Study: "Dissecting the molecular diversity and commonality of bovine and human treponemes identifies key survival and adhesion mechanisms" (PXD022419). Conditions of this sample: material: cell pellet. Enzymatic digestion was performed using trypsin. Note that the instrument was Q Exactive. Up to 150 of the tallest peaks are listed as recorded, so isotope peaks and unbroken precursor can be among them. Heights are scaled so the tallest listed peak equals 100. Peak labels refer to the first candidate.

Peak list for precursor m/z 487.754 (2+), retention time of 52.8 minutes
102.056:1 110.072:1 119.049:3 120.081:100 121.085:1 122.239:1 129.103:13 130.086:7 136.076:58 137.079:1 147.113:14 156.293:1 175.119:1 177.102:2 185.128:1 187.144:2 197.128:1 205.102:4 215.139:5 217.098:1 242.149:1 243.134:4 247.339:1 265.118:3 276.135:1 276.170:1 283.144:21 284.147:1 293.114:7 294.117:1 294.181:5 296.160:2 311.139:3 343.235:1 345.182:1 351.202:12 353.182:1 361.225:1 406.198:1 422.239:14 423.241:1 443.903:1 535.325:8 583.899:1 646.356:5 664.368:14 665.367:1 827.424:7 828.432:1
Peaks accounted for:
* 120.081 = imm. F
* 136.076 = imm. Y
* 283.144 = a2
* 664.368 = y6
* 147.113 = y1
* 422.239 = y4
* 129.103 = y1-H2O
* 351.202 = y3
* 535.325 = y5
* 293.114 = internal YE
* 827.424 = y7
* 130.086 = y1-NH3
* 294.181 = y2
* 646.356 = y6-H2O
* 215.139 = internal EL-CO
* 243.134 = internal EL
* 265.118 = internal YE-CO
* 311.139 = b2
* 137.079 = imm. Y M+1
* 276.170 = y2-H2O
* 242.149 = internal LAG
* 102.056 = imm. E
* 423.241 = y4 M+1
* 284.147 = a2 M+1
* 406.198 = internal YEL
* 185.128 = internal LA
* 665.367 = y6 M+1
* 828.432 = y7 M+1
* 276.135 = internal AGF
* 121.085 = imm. F M+1
* 294.117 = internal YE M+1
Rank 1: FYELAGFK
How sure: 0.99
Modifications: none
Formula: C49H67N9O12
Bond coverage: 7 of 7
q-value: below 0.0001
Protein: Trk system potassium uptake protein TrkA (trkA, A0A0B7GYY9)
Residues: 219-226
Stretches of unproven order: none